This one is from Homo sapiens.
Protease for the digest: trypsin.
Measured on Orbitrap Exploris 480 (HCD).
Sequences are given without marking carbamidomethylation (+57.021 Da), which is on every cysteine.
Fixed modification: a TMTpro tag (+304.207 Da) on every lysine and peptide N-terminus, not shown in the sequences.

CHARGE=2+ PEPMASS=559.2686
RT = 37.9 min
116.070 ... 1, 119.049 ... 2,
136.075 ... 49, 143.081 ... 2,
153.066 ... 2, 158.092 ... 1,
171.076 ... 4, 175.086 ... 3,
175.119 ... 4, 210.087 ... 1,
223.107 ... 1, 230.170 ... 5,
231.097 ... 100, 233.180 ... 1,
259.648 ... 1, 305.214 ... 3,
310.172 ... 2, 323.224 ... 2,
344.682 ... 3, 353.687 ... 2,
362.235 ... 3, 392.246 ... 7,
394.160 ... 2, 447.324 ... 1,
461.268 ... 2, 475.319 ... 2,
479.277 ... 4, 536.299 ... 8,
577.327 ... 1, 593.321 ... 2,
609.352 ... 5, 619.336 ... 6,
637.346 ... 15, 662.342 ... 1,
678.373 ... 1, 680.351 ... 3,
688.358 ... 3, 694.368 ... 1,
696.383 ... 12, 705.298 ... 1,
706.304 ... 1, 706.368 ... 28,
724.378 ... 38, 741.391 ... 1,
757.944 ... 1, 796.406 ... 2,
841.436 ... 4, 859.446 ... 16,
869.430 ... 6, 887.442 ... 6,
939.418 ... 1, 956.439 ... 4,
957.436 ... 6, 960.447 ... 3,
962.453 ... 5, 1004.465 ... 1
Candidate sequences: {"SSGTSYPD": "99%"}
Molecular formula: C41[13C]7H73N9[15N]2O19
Intensity explained: 78%
Bond coverage: 6 of 7
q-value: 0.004
Protein match: Serine protease 1 (PRSS1, P00760)
Location: 149-156
Organism: Bos taurus
Observed mass: 1116.523 Da
Peptide ends: one end was not made by the enzyme
Annotation: 231.097 -> y2 +PD; 394.160 -> y3 +Y; 392.246 -> b1 +S; 479.277 -> b2 +S; 536.299 -> b3 +G; 637.346 -> b4 +T; 724.378 -> b5 +S; 887.442 -> b6 +Y; 461.268 -> b2-H2O; 619.336 -> b4-H2O; 706.368 -> b5-H2O; 869.430 -> b6-H2O; 609.352 -> a4; 696.383 -> a5; 859.446 -> a6; 136.075 -> Imm-Y; 305.214 -> intact tag